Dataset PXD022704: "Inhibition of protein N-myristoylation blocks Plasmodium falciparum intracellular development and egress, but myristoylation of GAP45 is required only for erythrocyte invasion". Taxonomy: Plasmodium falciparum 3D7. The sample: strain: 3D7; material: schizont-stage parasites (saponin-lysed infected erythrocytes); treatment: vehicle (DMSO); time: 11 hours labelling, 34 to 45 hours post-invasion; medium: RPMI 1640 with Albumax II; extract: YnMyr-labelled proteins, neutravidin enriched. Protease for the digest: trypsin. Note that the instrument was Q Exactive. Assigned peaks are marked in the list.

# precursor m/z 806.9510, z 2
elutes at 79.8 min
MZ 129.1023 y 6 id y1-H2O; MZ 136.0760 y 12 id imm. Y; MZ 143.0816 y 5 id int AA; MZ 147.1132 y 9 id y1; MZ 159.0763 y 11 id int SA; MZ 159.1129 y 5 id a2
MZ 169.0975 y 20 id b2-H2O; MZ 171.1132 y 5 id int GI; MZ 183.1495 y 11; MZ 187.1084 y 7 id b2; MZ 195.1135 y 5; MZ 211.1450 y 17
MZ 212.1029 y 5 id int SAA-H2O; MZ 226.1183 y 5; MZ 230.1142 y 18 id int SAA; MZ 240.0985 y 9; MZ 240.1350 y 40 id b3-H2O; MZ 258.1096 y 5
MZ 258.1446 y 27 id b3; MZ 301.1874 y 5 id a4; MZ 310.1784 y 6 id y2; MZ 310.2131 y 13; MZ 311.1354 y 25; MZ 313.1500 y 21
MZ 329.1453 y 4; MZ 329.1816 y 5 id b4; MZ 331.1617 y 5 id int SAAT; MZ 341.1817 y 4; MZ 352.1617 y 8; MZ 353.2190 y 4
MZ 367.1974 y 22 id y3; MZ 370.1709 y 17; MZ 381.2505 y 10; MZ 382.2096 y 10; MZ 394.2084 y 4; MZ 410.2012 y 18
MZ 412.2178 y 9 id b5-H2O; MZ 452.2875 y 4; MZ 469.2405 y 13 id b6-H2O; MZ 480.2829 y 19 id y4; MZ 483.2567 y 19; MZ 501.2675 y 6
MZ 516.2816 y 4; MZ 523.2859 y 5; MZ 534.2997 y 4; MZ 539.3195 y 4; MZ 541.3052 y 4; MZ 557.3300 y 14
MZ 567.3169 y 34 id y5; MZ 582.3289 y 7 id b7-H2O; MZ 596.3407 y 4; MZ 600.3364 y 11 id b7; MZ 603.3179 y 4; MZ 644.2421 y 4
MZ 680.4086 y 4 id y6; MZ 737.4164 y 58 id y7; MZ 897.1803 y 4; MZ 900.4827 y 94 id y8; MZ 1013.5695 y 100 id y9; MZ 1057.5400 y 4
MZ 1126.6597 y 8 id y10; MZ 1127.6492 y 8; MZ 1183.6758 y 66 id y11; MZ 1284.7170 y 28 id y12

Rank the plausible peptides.
VSAATGIIYGLSLGYK (confident, 99%)

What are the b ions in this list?
b2, b3, b4 and b7.